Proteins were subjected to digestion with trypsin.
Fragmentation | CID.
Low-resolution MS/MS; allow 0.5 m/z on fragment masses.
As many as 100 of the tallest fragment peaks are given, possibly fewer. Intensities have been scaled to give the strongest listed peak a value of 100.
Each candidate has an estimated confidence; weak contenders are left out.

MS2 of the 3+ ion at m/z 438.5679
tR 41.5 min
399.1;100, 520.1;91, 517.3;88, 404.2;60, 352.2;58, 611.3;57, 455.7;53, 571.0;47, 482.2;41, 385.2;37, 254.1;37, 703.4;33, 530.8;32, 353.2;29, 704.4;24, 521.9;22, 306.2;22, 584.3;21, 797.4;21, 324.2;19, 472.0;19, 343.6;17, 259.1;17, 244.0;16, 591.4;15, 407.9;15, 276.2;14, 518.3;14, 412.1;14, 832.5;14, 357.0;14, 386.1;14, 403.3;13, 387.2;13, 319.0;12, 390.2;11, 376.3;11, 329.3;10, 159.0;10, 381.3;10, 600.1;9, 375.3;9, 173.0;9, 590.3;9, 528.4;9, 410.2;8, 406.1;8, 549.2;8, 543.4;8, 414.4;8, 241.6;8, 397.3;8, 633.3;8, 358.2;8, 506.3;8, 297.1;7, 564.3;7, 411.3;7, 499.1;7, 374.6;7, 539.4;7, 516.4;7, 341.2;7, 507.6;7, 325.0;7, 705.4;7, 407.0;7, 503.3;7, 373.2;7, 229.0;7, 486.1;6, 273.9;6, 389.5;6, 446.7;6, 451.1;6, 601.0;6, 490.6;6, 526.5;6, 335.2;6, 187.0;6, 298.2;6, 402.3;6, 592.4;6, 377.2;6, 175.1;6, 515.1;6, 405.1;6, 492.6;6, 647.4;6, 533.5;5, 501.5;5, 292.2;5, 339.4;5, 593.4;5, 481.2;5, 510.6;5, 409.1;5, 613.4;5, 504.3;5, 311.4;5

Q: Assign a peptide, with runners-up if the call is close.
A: RPVEEWLQEK
Match probability: 0.99

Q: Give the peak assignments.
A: y2 = 276.2; y3 = 404.2; y4 = 517.3; y5 = 703.4; y5²⁺ = 352.2; y6 = 832.5; y8²⁺ = 530.8; b2 = 254.1; b4 = 482.2; b4²⁺ = 241.6; b5 = 611.3; b5²⁺ = 306.2; b6 = 797.4; b6²⁺ = 399.1; b7²⁺ = 455.7; b8²⁺ = 520.1; b9²⁺ = 584.3; b3-H2O = 335.2; b6-H2O²⁺ = 390.2; y2-NH3 or y4²⁺ = 259.1; imm. W = 159.0; y3 isotope = 405.1; y4 isotope = 518.3

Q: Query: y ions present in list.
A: y2, y3, y4, y5, y6 and y8.

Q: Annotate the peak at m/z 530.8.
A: What appears at m/z 530.8 is y8²⁺, namely the last 8 residues (VEEWLQEK), charge 2+.